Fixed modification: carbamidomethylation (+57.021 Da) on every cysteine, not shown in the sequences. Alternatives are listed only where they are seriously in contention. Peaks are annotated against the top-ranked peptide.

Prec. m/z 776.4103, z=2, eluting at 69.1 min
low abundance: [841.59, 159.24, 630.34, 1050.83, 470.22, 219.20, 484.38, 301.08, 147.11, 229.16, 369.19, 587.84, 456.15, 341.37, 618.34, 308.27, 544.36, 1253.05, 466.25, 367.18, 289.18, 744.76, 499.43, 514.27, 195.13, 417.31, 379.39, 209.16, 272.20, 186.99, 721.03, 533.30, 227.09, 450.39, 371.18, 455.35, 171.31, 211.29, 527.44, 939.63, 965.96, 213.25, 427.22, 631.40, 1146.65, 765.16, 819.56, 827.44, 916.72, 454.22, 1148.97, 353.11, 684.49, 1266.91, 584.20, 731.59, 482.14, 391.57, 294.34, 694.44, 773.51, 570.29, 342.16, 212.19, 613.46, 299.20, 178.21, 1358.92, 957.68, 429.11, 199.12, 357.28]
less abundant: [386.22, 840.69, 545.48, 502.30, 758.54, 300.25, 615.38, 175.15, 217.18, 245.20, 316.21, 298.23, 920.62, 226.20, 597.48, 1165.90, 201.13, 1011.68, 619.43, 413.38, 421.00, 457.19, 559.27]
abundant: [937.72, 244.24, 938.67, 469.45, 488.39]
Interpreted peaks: 175.15: y(1) | 488.39: y(4) | 630.34: y(6) | 840.69: y(8) | 937.72: y(9) | 469.45: y(9)(2+) | 300.25: b(3) | 502.30: b(5) | 615.38: b(6) | 920.62: y(9)-17 | 369.19: b(4)-18 | 484.38: b(5)-18 | 597.48: b(6)-18 | 694.44: b(7)-18 | 159.24: a(2) | 272.20: a(3) | 684.49: a(7) | 841.59: y(8) M+1 | 938.67: y(9) M+1
Proposed peptides:
  ADLSDLPPIAAQGQR | confident
Mods: none
Elemental formula: C66H110N20O23
Precursor mass error: +0.5 ppm
Matched intensity: 43%
Bond coverage: 7 of 14
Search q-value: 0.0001
Protein match: Transcription regulator TrmB N-terminal domain-containing protein (DR_0005, Q9RYE4)
Location: 156-170
Species: Deinococcus radiodurans
Neutral mass: 1550.806 Da
Residues the ladder does not order: A1-L3, S4-D5, P8-I9, Q12-Q14

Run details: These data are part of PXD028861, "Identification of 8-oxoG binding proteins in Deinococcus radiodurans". Taxon: Deinococcus radiodurans R1 = ATCC 13939 = DSM 20539. Experimental condition: strain: R1 (ATCC 13939); material: whole-cell lysate; genotype: wild type; treatment: 8-oxoG-modified RNA bait; medium: TGY; time: harvested at OD600 0.8; extract: RNA affinity pull-down eluate. Digestion: trypsin. Fragmentation was carried out by HCD. The fragment scans are low resolution (about ±0.5 m/z).